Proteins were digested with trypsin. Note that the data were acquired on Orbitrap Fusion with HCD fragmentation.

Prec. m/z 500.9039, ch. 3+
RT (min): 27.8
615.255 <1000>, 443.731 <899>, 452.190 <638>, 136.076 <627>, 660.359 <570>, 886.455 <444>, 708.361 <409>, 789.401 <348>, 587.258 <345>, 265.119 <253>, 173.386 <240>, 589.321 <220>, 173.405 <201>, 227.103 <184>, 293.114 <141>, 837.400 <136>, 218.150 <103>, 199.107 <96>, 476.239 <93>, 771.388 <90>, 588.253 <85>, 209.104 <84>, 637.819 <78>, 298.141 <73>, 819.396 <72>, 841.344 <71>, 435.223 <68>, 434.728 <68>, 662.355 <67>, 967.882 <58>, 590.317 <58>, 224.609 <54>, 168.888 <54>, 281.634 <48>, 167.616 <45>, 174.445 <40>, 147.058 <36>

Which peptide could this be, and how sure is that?
- HADAGYPEALEEAK, almost certain, 99%

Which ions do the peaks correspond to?
  218.150 y2 +AK
  476.239 y4 +EE
  589.321 y5 +L
  660.359 y6 +A
  789.401 y7 +E
  886.455 y8 +P
  443.731 y8^2+
  209.104 b2 +HA
  452.190 b5 +DAG
  615.255 b6 +Y
  841.344 b8 +PE
  771.388 y7-18
  434.728 y8-18^2+
  587.258 a6
  199.107 int. PE-28
  227.103 int. PE
  298.141 int. PEA
  136.076 imm Y

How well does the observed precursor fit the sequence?
The calculated m/z is 500.9037, so the error is +0.4 ppm.

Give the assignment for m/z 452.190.
m/z 452.190 is due to b5, that is, the first 5 residues (HADAG), charge 1+.